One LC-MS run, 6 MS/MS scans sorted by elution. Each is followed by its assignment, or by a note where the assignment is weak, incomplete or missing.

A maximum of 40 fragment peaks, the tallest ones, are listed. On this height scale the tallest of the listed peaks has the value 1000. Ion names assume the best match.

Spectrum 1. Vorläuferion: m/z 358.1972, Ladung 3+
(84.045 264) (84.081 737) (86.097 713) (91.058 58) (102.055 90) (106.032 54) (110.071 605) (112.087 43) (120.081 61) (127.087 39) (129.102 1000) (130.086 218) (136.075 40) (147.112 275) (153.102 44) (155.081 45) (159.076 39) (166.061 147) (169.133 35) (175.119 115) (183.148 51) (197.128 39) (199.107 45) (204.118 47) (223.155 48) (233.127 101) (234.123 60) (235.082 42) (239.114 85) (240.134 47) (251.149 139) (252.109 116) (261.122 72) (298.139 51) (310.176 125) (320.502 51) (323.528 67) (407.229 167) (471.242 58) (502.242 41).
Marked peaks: none made
Top hit: no confident match

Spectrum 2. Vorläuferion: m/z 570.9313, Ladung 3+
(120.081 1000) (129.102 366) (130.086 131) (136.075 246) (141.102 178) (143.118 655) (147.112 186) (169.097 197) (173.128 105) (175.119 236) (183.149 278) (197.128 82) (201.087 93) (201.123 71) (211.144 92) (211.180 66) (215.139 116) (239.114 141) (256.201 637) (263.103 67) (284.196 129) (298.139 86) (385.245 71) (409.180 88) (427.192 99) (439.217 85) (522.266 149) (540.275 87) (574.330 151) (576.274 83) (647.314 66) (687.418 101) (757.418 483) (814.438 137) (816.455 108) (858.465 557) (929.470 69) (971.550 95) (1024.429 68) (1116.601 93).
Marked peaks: 147.112 -> y1, 439.217 -> y3, 576.274 -> y4, 647.314 -> y5, 1024.429 -> y8, 239.114 -> b2, 427.192 -> b4, 540.275 -> b5, 129.102 -> y1-18, 130.086 -> y1-17, 409.180 -> b4-18, 522.266 -> b5-18, 120.081 -> immonium F, 136.075 -> immonium Y
Top hit: HTTSIFDDFAHYEK
ID confidence: 99%
Modifications: none
Chemical formula: C78H107N19O25
Explained intensity: 36%
Backbone bonds with an ion: 8 of 13

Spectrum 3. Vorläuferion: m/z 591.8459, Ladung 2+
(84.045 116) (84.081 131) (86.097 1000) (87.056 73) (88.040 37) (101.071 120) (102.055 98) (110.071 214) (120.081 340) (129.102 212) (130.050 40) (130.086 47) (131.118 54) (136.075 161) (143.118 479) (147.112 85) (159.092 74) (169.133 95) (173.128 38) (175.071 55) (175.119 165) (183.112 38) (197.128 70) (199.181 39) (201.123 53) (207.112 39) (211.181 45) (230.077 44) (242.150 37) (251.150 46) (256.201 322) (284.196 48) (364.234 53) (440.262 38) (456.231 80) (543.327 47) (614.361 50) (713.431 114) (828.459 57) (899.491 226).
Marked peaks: 147.112 -> y1, 828.459 -> y7, 899.491 -> y8, 284.196 -> b3, 129.102 -> y1-18, 130.086 -> y1-17, 143.118 -> a2, 256.201 -> a3, 84.081 -> immonium K-17, 86.097 -> immonium L/I, 120.081 -> immonium F
Top hit: AVLAATSKFFK
ID confidence: 90%
Modifications: none
Chemical formula: C57H91N13O14
Explained intensity: 58%
Backbone bonds with an ion: 3 of 10
Organism: Homo sapiens

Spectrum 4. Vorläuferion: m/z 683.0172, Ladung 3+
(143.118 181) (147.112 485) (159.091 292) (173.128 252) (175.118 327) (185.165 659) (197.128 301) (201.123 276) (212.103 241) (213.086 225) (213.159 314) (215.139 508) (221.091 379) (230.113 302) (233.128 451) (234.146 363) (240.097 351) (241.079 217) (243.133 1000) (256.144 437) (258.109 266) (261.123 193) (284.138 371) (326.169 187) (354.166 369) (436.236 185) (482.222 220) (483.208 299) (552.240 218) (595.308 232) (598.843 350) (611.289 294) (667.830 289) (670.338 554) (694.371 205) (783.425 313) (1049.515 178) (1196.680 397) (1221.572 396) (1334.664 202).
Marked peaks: 147.112 -> y1, 234.146 -> y2, 436.236 -> y4, 670.338 -> y6, 783.425 -> y7, 1049.515 -> y9, 1221.572 -> y11, 611.289 -> y11^2, 1334.664 -> y12, 667.830 -> y12^2, 258.109 -> b2, 240.097 -> b2-18, 241.079 -> b2-17, 354.166 -> b3-17, 482.222 -> b4-18, 483.208 -> b4-17, 595.308 -> b5-18, 694.371 -> b6-18, 230.113 -> a2, 173.128 -> internal IS-28, 185.165 -> internal IV-28, 201.123 -> internal IS, 213.159 -> internal IV, 215.139 -> internal EL-28, 243.133 -> internal EL
Top hit: QELEIVIGDEHISFTTSK selected as M+1
ID confidence: 90%
Modifications: none
Chemical formula: C90H144N22O32
Explained intensity: 66%
Backbone bonds with an ion: 9 of 17

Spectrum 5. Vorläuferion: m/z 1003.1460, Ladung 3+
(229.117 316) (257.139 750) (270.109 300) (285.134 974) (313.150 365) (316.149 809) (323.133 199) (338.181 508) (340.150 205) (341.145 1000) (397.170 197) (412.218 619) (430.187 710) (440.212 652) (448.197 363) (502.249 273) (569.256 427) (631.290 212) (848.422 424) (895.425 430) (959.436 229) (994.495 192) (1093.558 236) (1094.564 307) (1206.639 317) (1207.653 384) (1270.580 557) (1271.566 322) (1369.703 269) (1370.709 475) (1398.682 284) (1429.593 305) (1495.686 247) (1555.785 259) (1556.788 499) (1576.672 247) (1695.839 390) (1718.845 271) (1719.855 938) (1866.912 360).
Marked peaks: 502.249 -> y4, 631.290 -> y5, 316.149 -> y5^2, 959.436 -> y9, 1270.580 -> y12, 1398.682 -> y13, 1695.839 -> y16, 848.422 -> y16^2, 270.109 -> b3, 341.145 -> b4, 440.212 -> b5, 569.256 -> b6, 323.133 -> b4-18, 1719.855 -> b17-18, 313.150 -> a4, 412.218 -> a5
Top hit: (pyro)-QGTAVEVEAESLDPTVKPVDVGGDEPEEK
ID confidence: 90%
Modifications: cyclisation to pyroglutamate on the N-terminus
Chemical formula: C128H203N31O52
Explained intensity: 46%
Backbone bonds with an ion: 10 of 28
Organism: Homo sapiens

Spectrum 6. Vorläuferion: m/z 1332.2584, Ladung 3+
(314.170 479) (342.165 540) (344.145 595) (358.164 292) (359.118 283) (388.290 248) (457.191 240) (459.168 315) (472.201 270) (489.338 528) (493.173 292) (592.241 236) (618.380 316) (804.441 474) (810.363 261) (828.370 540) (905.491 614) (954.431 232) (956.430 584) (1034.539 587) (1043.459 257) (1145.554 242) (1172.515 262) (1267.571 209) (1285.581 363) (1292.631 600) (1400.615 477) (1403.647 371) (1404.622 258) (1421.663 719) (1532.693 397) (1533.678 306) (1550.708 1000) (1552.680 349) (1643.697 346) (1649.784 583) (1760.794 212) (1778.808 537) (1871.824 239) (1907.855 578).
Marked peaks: 388.290 -> y3, 489.338 -> y4, 618.380 -> y5, 804.441 -> y7, 905.491 -> y8, 1034.539 -> y9, 1292.631 -> y11, 1421.663 -> y12, 1649.784 -> y14, 1778.808 -> y15, 1145.554 -> y10-18, 1403.647 -> y12-18, 1404.622 -> y12-17, 1760.794 -> y15-18, 344.145 -> internal DID, 359.118 -> internal DQD, 459.168 -> internal DLDD, 472.201 -> internal LDQD
Top hit: (ac)-MADIDNKEQSELDQDLDDVEEVEEEETGEETKLK
ID confidence: 70%
Next best: MADIDNK(ac)EQSELDQDLDDVEEVEEEETGEETKLK, 20%
Organism: Homo sapiens

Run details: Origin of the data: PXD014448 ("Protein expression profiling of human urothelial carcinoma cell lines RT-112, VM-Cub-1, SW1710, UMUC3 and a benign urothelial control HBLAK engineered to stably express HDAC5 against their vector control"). In terms of species, the sample is from Homo sapiens. Proteins were subjected to digestion with trypsin. Instrument = Q Exactive; fragmentation = HCD.